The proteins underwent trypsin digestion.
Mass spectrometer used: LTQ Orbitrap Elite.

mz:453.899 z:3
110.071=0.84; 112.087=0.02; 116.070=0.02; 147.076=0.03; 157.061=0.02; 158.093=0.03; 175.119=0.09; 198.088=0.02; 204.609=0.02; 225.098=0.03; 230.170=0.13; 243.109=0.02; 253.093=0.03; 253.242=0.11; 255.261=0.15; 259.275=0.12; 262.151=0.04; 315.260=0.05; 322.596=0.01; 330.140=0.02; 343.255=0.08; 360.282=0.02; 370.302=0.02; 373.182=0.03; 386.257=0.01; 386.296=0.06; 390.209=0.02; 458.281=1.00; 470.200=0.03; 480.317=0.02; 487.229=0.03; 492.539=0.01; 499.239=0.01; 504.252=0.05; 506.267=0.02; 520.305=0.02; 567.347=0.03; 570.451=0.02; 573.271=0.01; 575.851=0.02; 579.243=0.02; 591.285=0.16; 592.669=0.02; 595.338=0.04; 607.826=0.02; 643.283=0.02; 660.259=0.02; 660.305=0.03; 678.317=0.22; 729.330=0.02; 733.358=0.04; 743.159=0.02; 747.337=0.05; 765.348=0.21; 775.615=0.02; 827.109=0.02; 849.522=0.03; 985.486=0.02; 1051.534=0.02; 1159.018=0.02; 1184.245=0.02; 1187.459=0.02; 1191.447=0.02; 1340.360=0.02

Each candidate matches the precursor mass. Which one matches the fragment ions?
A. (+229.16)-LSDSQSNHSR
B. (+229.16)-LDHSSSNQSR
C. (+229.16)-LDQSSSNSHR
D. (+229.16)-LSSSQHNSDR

It is B, (+229.16)-LDHSSSNQSR. A count of matched b and y ions gives 3 for A, 10 for B, 3 for C and 2 for D.

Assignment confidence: high
Annotation:
110.071 imm. H
112.087 imm. R-NH3
158.093 y1-NH3
175.119 y1
225.098 internal HS
230.170 whole tag
243.109 internal NQ
253.093 internal DH
262.151 y2
315.260 a1
330.140 internal SNQ
343.255 b1
373.182 y3-NH3
390.209 y3
458.281 b2
487.229 y4-NH3
504.252 y4
567.347 a3
573.271 y5-H2O
591.285 y5
595.338 b3
660.305 y6-H2O
678.317 y6
747.337 y7-H2O
765.348 y7